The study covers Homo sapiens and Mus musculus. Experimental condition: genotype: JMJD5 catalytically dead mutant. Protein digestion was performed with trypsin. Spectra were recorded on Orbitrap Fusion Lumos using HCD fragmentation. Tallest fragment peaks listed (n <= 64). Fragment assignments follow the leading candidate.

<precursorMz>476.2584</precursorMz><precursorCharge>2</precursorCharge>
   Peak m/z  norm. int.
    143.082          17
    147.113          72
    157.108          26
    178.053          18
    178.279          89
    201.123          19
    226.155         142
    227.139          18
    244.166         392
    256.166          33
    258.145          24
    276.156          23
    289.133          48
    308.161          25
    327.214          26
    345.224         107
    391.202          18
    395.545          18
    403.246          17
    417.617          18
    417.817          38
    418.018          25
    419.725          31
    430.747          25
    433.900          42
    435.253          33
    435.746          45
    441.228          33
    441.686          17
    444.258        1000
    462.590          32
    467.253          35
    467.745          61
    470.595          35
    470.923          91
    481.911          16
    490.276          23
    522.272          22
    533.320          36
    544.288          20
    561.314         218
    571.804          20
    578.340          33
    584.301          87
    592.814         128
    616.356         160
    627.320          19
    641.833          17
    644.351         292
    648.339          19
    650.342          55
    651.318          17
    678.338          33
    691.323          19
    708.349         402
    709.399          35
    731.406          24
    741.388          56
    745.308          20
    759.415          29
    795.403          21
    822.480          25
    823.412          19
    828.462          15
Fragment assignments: 147.113 y1, 244.166 y2, 391.202 y3, 648.339 y6, 795.403 y7, 403.246 b3, 490.276 b4, 561.314 b5, 708.349 b6, 226.155 y2-H2O, 227.139 y2-NH3, 731.406 y7-CH4SO, 544.288 b5-NH3, 644.351 b6-CH4SO, 691.323 b6-NH3, 533.320 a5, 444.258 p-CH4SO++, 467.253 p-H2O++, 467.745 p-NH3++, 258.145 VSA internal
Peptide candidates:
#1 RFVSAM(+15.99)PK, 99%
Modifications: oxidation on M6 | Chemical formula: C42H70N12O11S | Precursor error: +1.5 ppm | Explained intensity: 62% | Bond coverage: 7 of 7 | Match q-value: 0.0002 | Residues the ladder does not order: none